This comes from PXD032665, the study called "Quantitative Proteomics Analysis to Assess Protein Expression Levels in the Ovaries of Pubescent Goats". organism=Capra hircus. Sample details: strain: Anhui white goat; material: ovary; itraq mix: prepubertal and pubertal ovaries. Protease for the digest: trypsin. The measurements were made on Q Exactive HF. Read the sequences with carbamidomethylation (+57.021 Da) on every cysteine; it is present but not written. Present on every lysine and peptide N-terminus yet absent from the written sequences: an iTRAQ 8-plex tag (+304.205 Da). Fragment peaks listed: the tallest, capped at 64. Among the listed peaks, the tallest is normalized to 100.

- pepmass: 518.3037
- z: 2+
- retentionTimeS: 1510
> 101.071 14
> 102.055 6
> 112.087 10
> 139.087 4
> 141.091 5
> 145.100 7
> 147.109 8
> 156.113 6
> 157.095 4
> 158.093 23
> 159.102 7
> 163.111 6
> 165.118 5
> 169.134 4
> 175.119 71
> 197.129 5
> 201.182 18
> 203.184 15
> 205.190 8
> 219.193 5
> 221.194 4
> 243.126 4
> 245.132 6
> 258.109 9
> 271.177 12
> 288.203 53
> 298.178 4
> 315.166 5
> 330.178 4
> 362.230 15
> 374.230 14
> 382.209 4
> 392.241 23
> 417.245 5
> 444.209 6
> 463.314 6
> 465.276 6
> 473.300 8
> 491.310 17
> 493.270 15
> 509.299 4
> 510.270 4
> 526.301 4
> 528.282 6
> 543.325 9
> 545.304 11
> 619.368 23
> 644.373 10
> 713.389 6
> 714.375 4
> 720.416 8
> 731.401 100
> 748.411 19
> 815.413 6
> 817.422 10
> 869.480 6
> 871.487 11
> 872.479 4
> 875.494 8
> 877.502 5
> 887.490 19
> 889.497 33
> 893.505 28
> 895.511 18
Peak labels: 175.12 -> y1+; 543.33 -> y5+; 362.23 -> b1+; 493.27 -> b2+; 158.09 -> y1-NH3+; 330.18 -> y3-NH3+; 526.30 -> y5-NH3+; 465.28 -> a2+; 509.30 -> precursor-H2O++; 112.09 -> imm. R-NH3
Rank 1: GMPVTAR
Estimated confidence: 0.85
Mods: only the fixed ones
Mass error: +7.6 ppm